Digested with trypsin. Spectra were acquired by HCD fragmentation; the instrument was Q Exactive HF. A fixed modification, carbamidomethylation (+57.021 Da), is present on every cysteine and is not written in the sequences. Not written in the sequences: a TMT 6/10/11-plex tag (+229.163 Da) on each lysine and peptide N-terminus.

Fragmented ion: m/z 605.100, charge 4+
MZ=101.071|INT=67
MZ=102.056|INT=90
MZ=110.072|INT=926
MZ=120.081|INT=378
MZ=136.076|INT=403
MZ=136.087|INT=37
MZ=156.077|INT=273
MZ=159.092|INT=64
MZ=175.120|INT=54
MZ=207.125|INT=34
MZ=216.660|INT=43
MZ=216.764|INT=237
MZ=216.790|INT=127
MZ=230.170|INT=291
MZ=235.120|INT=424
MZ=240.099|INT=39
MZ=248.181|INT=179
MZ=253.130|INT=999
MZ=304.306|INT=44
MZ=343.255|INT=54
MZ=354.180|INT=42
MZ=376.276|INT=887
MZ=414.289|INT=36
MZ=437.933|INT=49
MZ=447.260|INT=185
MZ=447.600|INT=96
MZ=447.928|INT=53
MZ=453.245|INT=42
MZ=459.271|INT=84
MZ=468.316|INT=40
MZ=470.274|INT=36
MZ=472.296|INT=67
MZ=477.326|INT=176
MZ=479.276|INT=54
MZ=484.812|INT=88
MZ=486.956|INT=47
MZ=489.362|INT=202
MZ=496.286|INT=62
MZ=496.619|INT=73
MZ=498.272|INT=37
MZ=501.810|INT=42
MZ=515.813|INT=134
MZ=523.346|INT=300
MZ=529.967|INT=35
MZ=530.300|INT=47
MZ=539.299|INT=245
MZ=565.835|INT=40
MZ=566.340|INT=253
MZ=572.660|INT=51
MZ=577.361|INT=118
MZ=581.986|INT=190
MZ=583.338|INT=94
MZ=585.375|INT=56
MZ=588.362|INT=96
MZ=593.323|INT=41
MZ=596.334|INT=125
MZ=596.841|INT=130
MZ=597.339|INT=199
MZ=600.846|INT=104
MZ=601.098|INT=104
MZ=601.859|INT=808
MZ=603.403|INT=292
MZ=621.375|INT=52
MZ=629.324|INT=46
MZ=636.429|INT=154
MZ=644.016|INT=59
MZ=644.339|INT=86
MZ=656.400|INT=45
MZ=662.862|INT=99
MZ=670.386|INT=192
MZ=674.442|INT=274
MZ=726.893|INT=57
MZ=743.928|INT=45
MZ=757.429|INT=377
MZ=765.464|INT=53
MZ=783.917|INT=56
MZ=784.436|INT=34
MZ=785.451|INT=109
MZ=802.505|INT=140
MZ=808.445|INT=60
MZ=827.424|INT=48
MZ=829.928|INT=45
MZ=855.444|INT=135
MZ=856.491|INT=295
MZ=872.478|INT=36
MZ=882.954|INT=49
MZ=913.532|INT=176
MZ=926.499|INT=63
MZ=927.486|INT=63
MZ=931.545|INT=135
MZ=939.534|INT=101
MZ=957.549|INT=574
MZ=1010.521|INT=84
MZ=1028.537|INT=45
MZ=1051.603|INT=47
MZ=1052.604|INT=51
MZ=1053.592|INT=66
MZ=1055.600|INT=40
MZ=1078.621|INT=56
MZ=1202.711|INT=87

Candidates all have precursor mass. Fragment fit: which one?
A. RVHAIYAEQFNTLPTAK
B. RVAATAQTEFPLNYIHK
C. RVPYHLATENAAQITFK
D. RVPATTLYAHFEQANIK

D fits best. Looking at matched b and y ions, we get 1 for A, 1 for B, 2 for C and 19 for D.

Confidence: confident, 99%
Assigned peaks:
101.071  Imm-Q
102.056  Imm-E
110.072  Imm-H
120.081  Imm-F
136.076  Imm-Y
230.170  cleaved tag
376.276  y1
447.260  b10^3+
468.316  b2-NH3
484.812  b7^2+
489.362  y2
496.286  b11^3+
496.619  b11^3+ isotope
539.299  b12^3+
566.340  b8^2+
581.986  b13^3+
600.846  precursor-NH3^4+
601.098  precursor-NH3^4+ isotope
601.859  b9^2+
603.403  y3
670.386  b10^2+
674.442  y4
743.928  b11^2+
802.505  y5
808.445  b12^2+
872.478  b13^2+
913.532  y6-H2O
931.545  y6
1078.621  y7
1202.711  b9